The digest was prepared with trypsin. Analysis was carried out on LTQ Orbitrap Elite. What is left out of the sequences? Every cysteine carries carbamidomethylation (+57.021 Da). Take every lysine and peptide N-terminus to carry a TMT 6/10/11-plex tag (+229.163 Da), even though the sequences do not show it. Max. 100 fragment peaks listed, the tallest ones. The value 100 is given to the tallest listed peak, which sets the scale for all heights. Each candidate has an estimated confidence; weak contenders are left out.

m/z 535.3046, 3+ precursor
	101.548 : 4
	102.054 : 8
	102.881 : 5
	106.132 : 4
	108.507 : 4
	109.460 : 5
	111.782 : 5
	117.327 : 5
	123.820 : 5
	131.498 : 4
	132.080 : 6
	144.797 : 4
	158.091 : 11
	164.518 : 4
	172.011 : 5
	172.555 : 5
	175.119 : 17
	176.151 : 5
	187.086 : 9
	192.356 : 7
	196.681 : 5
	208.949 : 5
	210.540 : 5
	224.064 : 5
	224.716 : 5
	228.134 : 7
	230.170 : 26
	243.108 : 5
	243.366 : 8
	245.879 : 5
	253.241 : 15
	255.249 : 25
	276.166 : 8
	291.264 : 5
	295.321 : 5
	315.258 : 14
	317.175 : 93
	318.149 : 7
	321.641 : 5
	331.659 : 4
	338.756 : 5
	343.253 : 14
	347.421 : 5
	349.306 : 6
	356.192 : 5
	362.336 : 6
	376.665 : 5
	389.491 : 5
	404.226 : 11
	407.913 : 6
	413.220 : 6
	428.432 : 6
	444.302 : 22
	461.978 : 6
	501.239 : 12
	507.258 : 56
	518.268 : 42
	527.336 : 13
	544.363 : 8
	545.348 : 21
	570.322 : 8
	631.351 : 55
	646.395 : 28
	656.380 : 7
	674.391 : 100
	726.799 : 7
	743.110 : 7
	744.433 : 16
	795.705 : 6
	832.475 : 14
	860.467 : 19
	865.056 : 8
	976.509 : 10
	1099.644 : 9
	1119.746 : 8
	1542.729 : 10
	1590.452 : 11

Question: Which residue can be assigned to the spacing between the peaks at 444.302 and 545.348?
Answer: Gap: 101.046 | Match: threonine (T) | Residue mass: 101.048

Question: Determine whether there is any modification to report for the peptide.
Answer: None to report.

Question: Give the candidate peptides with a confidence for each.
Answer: LTTEWLLNQTR
Confidence: 99%
Runners-up: none found

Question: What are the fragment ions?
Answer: 674.391 is b4 | 631.351 is y5 | 518.268 is y4 | 646.395 is a4 | 230.170 is tag ion | 444.302 is b2 | 545.348 is b3 | 860.467 is b5 | 175.119 is y1 | 744.433 is y6 | 343.253 is b1 | 832.475 is a5 | 315.258 is a1 | 527.336 is b3-H2O | 501.239 is y4-NH3 | 158.091 is y1-NH3 | 404.226 is y3 | 102.054 is imm. E | 276.166 is y2 | 656.380 is b4-H2O | 356.192 is int LNQ